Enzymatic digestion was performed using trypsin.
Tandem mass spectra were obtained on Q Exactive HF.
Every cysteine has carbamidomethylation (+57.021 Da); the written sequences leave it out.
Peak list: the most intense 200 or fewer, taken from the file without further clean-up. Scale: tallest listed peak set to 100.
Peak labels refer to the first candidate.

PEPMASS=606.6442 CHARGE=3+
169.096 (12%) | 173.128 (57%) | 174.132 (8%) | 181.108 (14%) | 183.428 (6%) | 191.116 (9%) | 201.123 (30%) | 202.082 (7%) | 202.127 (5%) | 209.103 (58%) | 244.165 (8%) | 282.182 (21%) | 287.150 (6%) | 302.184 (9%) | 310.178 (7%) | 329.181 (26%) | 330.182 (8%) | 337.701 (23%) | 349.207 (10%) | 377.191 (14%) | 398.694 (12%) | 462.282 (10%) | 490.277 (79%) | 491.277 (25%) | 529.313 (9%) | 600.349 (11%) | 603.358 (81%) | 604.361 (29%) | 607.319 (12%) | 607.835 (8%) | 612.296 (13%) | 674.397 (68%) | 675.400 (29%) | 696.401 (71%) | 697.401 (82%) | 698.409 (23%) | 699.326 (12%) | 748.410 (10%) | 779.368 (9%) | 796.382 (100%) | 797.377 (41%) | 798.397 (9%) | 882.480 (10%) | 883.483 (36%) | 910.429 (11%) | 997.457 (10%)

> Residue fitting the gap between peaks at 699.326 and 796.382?
The two peaks differ by 97.056; this matches proline (P), residue mass 97.053.

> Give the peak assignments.
310.178 y_2+ +YK; 612.296 y_5+ +TNS; 699.326 y_6+ +S; 796.382 y_7+ +P; 398.694 y_7++; 910.429 y_8+ +N; 997.457 y_9+ +S; 209.103 b_2+ +HA; 377.191 b_4+ +PA; 490.277 b_5+ +I; 603.358 b_6+ +L; 302.184 b_6++; 674.397 b_7+ +A; 337.701 b_7++; 181.108 a_2+; 462.282 a_5+; 169.096 internal-AP; 202.082 internal-SN; 282.182 internal-PAI; 491.277 b_5+ isotope; 604.361 b_6+ isotope; 675.400 b_7+ isotope

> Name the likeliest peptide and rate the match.
HAPAILAFSNPSTNSYK - 0.99

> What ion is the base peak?
It is y_7+ at m/z 796.382: the last 7 residues (PSTNSYK), charge 1+.

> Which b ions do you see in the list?
b2, b4, b5, b6 and b7.

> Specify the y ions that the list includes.
y2, y5, y6, y7, y8 and y9.

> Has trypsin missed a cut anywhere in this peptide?
No.